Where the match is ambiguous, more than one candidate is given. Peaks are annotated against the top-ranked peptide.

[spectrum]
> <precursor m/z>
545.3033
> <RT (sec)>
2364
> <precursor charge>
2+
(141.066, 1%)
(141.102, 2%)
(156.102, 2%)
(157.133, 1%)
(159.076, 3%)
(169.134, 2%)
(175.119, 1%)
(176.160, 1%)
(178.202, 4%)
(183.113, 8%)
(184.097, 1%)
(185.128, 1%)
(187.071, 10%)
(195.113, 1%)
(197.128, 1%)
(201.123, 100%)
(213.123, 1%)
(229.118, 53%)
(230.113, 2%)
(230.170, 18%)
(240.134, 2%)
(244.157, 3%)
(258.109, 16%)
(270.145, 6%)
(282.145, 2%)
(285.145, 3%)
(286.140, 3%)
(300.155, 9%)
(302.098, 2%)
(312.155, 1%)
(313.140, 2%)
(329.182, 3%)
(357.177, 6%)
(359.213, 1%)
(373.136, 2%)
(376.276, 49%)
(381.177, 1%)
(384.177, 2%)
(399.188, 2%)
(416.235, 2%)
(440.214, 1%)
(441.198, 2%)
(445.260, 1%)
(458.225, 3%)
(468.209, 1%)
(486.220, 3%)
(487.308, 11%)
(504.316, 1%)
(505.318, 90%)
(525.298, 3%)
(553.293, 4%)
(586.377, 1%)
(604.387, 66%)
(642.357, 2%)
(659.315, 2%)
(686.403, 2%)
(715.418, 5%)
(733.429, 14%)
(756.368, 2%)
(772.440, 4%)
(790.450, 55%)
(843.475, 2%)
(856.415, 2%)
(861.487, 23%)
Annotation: 157.133 (int(LA-CO)), 159.076 (int(GE-CO)), 185.128 (int(LA)), 187.071 (int(GE)), 201.123 (a2), 229.118 (b2), 230.170 (intact tag), 258.109 (int(AGE)), 282.145 (b3-H2O), 286.140 (int(GEV)), 300.155 (b3), 329.182 (a4), 357.177 (b4), 376.276 (y1), 458.225 (a5), 468.209 (b5-H2O), 486.220 (b5), 487.308 (y2-H2O), 505.318 (y2), 586.377 (y3-H2O), 604.387 (y3), 715.418 (y4-H2O), 733.429 (y4), 772.440 (y5-H2O), 790.450 (y5), 843.475 (y6-H2O), 861.487 (y6)
Candidate sequences:
#1 DLAGEVEK(tmt) [secure]
Precursor mass error: +0.4 ppm | From protein: AP-1 complex subunit gamma-1 (Ap1g1, P22892) | Observed mass: 1088.592 Da

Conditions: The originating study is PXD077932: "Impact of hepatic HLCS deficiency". Organism: Mus musculus. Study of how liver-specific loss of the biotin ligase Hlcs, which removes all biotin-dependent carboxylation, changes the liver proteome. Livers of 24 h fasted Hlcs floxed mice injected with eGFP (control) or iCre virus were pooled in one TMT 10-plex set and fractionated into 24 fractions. Sample conditions: run type: fraction series; material: liver; genotype: Hlcs floxed; time: 24 h fasted; tmt mix: eGFP-injected control and iCre-injected Hlcs liver knockout; fraction: 16. Proteolysis: trypsin. Fragmentation was carried out by HCD, with Orbitrap Fusion Lumos as the instrument.